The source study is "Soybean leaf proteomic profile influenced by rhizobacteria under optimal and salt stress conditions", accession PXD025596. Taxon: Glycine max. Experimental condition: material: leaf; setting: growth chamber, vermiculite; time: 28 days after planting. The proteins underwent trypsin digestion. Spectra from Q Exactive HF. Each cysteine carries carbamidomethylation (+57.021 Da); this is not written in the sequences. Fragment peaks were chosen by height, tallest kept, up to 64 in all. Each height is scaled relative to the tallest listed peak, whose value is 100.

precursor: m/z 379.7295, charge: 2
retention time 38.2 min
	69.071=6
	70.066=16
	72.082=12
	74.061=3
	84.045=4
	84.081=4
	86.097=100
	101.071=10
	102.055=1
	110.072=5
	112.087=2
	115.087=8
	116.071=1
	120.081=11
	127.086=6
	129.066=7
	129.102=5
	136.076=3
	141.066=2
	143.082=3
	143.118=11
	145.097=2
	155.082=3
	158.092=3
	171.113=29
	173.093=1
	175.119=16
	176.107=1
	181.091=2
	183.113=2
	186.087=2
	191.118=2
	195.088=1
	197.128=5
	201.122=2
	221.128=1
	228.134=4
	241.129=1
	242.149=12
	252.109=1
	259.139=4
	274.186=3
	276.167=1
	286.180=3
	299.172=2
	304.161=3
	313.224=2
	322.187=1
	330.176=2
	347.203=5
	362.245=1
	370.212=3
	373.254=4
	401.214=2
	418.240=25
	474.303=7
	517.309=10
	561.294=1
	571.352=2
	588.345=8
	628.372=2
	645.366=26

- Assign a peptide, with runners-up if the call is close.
  IGAVAATR
Reliability: near certain, 99%
Alternatives: nothing close

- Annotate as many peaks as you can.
  imm(V) = 72.082, imm(T) = 74.061, imm(L/I) = 86.097, imm(R-NH3) = 112.087, int. AA-CO = 115.087, int. AA = 143.082, a2 = 143.118, int. AT-CO = 145.097, int. AT-H2O = 155.082, y1-NH3 = 158.092, b2 = 171.113, int. AT = 173.093, y1 = 175.119, int. GAV = 228.134, b3 = 242.149, y2-NH3 = 259.139, y2 = 276.167, int. GAVA = 299.172, y3-NH3 = 330.176, y3 = 347.203, y4-NH3 = 401.214, y4 = 418.240, y5 = 517.309, y6 = 588.345, y7 = 645.366
Another precursor seems to contribute: GAGPTVVR/2 at m/z 378.72, with b2 = 129.066, b3 = 186.087, y2 = 274.186, y3 = 373.254, y4 = 474.303, y5 = 571.352, y6 = 628.372